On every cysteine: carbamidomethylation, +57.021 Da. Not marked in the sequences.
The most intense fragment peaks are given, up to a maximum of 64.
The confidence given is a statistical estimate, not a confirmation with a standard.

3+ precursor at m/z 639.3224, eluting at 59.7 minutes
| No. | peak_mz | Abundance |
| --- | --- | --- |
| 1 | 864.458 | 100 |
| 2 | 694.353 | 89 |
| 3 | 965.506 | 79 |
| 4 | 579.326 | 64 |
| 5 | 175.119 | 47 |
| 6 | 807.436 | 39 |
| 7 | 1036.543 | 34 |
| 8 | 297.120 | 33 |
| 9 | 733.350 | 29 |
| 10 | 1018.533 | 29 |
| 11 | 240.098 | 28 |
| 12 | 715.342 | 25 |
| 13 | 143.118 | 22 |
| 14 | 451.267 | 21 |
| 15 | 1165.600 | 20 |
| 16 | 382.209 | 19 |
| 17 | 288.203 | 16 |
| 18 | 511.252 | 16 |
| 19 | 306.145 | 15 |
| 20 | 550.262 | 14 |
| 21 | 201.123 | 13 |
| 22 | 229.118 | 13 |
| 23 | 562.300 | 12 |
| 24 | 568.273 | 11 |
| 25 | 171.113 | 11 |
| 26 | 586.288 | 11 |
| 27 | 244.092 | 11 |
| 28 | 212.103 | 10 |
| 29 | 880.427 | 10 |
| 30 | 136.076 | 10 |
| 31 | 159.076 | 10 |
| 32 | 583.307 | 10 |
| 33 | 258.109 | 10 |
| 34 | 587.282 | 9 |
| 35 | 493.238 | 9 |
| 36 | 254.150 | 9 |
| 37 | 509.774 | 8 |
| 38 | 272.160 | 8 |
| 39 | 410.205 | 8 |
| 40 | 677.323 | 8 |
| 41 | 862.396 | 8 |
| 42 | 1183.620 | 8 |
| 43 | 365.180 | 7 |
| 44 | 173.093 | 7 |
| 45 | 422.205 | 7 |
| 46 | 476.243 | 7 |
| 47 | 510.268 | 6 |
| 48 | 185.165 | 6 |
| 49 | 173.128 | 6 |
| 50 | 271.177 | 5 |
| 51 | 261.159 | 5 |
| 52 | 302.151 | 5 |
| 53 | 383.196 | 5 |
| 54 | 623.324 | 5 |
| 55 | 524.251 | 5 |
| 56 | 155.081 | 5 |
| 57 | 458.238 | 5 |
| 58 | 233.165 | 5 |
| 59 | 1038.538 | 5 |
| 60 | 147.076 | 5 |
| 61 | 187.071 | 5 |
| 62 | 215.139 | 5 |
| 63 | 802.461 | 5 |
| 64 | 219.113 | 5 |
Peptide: EQGLTGFFATGLDQYLR
Match confidence: 0.99
Formula: C87H130N22O27
Error: -1.2 ppm
Cleavages seen: 12 of 16
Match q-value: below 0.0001
Protein match: Isochorismatase-like domain-containing protein (FRAAL3166, Q0RKZ5)
Protein positions: 122-138
Protein's organism: Frankia alni
Residues the ladder does not order: E1-Q2, G3-G6
Ion assignments: 175.119 is y1 +R, 288.203 is y2 +L, 451.267 is y3 +Y, 579.326 is y4 +Q, 694.353 is y5 +D, 807.436 is y6 +L, 864.458 is y7 +G, 965.506 is y8 +T, 1036.543 is y9 +A, 1183.620 is y10 +F, 258.109 is b2 +EQ, 586.288 is b6, 733.350 is b7 +F, 880.427 is b8 +F, 271.177 is y2-NH3, 562.300 is y4-NH3, 677.323 is y5-NH3, 1018.533 is y9-H2O, 509.774 is y9-H2O(2+), 1165.600 is y10-H2O, 583.307 is y10-H2O(2+), 240.098 is b2-H2O, 297.120 is b3-H2O, 410.205 is b4-H2O, 511.252 is b5-H2O, 568.273 is b6-H2O, 715.342 is b7-H2O, 143.118 is int(GL-CO), 155.081 is int(AT-H2O), 159.076 is int(TG), 171.113 is int(GL), 173.093 is int(AT), 201.123 is int(LD-CO), 215.139 is int(LT), 219.113 is int(FA), 229.118 is int(LD), 244.092 is int(DQ), 254.150 is int(GLT-H2O), 272.160 is int(GLT), 306.145 is int(TGF), 136.076 is Y immonium

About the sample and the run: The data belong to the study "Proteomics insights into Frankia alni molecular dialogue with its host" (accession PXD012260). This one is from Frankia alni ACN14a. Experimental condition: strain: ACN14a. For digestion, trypsin was used. Spectra were acquired on Q Exactive.